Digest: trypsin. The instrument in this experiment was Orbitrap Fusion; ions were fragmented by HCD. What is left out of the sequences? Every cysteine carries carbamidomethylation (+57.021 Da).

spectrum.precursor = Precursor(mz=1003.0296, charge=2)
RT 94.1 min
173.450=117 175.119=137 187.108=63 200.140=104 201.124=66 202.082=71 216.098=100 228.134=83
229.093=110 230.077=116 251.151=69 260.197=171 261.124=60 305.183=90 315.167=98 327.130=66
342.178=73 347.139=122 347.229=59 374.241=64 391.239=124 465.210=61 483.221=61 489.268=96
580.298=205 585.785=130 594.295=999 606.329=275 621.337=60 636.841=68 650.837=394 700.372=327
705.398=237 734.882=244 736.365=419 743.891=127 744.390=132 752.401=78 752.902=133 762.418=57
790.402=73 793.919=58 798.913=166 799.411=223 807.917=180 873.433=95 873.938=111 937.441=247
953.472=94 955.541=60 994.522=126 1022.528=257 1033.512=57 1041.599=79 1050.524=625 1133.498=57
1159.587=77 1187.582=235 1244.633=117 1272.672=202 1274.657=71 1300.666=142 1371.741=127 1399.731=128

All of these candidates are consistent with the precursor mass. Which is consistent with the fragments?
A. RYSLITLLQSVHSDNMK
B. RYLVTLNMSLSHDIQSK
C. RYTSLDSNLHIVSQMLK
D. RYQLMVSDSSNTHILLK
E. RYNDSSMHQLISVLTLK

RYTSLDSNLHIVSQMLK, option C. Matched b and y ions: 0 for A, 0 for B, 18 for C, 2 for D and 2 for E.

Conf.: 99%
Peaks accounted for: 594.295 [b10^2], 1050.524 [b9], 736.365 [b6], 650.837 [b11^2], 700.372 [b12^2], 606.329 [y5], 1022.528 [a9], 937.441 [b8], 734.882 [b13-18^2], 705.398 [y6], 1187.582 [b10], 799.411 [b14-17^2], 1272.672 [a11], 807.917 [b14^2], 260.197 [y2], 798.913 [b14-18^2], 1300.666 [b11], 744.390 [b13^2 isotope], 585.785 [b10-17^2], 1399.731 [b12], 1371.741 [a12], 743.891 [b13^2], 994.522 [parent-17^2], 391.239 [y3], 347.139 [internal SQM], 873.938 [b15^2 isotope], 200.140 [internal NL-28], 216.098 [internal SQ], 315.167 [internal SNL], 873.433 [b15^2], 228.134 [internal NL], 1159.587 [a10], 202.082 [internal SN], 251.151 [internal LH], 201.124 [internal SL], 187.108 [internal VS], 621.337 [b5], 955.541 [y8]